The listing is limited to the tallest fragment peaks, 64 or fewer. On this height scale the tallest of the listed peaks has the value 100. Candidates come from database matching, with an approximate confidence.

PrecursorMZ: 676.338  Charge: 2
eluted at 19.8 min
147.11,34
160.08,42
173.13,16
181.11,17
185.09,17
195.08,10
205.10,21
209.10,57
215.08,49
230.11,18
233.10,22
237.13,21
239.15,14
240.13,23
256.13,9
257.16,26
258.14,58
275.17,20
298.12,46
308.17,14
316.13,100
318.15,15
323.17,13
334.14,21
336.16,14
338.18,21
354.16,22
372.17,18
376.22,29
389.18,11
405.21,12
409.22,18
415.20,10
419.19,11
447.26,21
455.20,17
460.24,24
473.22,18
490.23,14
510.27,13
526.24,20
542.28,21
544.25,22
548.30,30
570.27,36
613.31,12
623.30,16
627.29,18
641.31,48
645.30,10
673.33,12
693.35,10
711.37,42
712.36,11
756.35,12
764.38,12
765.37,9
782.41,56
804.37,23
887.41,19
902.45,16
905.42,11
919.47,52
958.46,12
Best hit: MTTVHAYTATQK (99%)
Modified residues: none
Intensity explained: 69%
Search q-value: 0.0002
Protein match: Glyceraldehyde-3-phosphate dehydrogenase (MMYC01_202119, G0Z838)
Measured neutral mass: 1350.661 Da
Termini: one end was not made by the enzyme
Residues the ladder does not order: M1-T2
Labelled peaks:
- y1, 147.11
- internal-HA-28, 181.11
- a2, 205.10
- internal-HA, 209.10
- b2-18, 215.08
- internal-TQ, 230.11
- b2, 233.10
- internal-VH, 237.13
- y2-18, 257.16
- y2-17, 258.14
- y2, 275.17
- internal-VHA, 308.17
- b3-18, 316.13
- b3, 334.14
- internal-TVH, 338.18
- internal-HAY, 372.17
- y3, 376.22
- internal-TVHA, 409.22
- b4-18, 415.20
- y4, 447.26
- y8^2+, 460.24
- internal-HAYT, 473.22
- a5, 542.28
- y5, 548.30
- b5, 570.27
- a6, 613.31
- b6-18, 623.30
- b6, 641.31
- y6-18, 693.35
- y6, 711.37
- y7-17, 765.37
- y7, 782.41
- b7, 804.37
- b8-18, 887.41
- b8, 905.42
- y8, 919.47

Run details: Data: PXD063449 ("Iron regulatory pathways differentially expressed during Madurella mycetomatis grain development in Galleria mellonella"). Species of origin: Madurella mycetomatis. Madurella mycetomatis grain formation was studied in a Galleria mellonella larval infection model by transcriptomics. Conditions of this sample: strain: MM55; material: mycelia; treatment: iron limitation; time: 7 days; medium: iron-deplete yeast nitrogen base with glucose and glutamine, pH 6.5; extract: SDS lysate, FASP tryptic digest. Peptides were generated by digestion with trypsin. Acquisition: HCD on Q Exactive.